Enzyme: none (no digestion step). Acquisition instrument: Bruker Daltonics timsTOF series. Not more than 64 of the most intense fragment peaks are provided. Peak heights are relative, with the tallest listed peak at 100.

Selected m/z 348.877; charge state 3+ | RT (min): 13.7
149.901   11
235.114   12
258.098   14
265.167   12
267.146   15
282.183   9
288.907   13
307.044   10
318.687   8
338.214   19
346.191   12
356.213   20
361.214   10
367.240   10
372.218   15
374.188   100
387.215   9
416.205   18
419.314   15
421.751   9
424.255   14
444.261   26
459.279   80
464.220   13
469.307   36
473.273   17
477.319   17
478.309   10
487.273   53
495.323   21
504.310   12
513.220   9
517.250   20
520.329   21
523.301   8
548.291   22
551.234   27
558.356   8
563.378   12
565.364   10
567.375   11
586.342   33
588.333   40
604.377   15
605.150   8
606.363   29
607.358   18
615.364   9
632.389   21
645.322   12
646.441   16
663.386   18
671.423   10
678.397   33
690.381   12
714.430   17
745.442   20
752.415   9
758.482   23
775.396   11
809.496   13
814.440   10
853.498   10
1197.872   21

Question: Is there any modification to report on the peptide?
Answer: No, nothing to report.

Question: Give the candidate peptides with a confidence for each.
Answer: VHHIVKQAL [99%]

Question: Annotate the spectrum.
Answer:
a3 346.191
b3 374.188
b7²⁺ 421.751
y4 459.279
IVKQ internal 469.307
y8²⁺ 473.273
HIVK internal 478.309
b4 487.273
y5 558.356
b5 586.342
y6 671.423
b6 714.430

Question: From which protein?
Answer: SUN domain-containing protein 2 (SUN2, Q9UH99), residues 528 to 536.

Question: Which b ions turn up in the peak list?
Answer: b3, b4, b5, b6 and b7.